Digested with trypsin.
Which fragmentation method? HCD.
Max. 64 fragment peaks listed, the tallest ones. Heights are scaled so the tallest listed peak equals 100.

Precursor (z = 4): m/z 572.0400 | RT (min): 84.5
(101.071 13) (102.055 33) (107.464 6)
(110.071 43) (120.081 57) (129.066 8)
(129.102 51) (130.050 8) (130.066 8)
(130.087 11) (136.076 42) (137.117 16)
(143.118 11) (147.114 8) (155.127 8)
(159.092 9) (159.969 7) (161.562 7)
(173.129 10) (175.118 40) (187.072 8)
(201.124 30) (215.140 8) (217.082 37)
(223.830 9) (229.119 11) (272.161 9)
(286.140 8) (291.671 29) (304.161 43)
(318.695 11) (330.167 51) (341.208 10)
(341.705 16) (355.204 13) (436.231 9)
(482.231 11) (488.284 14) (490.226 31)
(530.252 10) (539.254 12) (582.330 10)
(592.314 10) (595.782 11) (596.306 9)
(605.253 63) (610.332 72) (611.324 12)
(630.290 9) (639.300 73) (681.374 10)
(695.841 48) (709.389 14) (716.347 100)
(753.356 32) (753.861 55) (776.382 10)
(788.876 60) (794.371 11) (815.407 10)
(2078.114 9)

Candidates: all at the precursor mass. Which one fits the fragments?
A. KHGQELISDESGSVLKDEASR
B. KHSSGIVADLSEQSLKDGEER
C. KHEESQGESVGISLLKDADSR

Choice B, KHSSGIVADLSEQSLKDGEER. b and y ions matched: 1 for A, 12 for B and 1 for C.

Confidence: 0.99
Ion assignments: y1+ +R 175.118, y2+ +E 304.161, y4+ +GE 490.226, y5+ +D 605.253, y10++ 595.782, y11++ +S 639.300, y12++ +L 695.841, y13++ +D 753.356, y14++ +A 788.876, b6+ 610.332, b7+ +V 709.389, b7++ 355.204, y11-H2O++ 630.290, b6-H2O+ 592.314, int. VAD 286.140, int. LSE 330.167, immonium Q 101.071, immonium E 102.055, immonium H 110.071, y13++ isotope 753.861